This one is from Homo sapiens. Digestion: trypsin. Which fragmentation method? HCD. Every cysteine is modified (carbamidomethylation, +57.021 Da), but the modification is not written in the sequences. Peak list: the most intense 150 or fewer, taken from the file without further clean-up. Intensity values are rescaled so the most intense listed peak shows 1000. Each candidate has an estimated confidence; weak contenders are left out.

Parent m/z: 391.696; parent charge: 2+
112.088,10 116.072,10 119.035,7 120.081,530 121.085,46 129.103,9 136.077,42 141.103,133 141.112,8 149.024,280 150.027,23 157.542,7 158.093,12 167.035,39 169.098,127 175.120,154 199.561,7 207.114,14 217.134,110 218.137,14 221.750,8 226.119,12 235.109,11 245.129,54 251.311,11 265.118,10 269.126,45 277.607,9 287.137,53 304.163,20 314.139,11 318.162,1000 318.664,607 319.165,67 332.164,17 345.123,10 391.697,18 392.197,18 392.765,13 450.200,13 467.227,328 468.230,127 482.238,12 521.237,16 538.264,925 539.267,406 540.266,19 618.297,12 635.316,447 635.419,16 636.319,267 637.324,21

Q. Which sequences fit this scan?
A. FPAYER
P(correct): 99%

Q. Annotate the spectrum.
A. 112.088 (imm. R-NH3), 120.081 (imm. F), 121.085 (imm. F isotope), 136.077 (imm. Y), 141.103 (int. PA-CO), 158.093 (y1-NH3), 169.098 (int. PA), 175.120 (y1), 207.114 (int. AY-CO), 217.134 (a2), 218.137 (a2 isotope), 235.109 (int. AY), 245.129 (b2), 287.137 (y2-NH3), 304.163 (y2), 318.162 (y5++), 318.664 (y5++ isotope), 319.165 (y5++ 2nd isotope), 332.164 (int. PAY), 391.697 (prec++), 392.197 (prec++ isotope), 450.200 (y3-NH3), 467.227 (y3), 468.230 (y3 isotope), 521.237 (y4-NH3), 538.264 (y4), 539.267 (y4 isotope), 540.266 (y4 2nd isotope), 635.316 (y5), 636.319 (y5 isotope), 637.324 (y5 2nd isotope)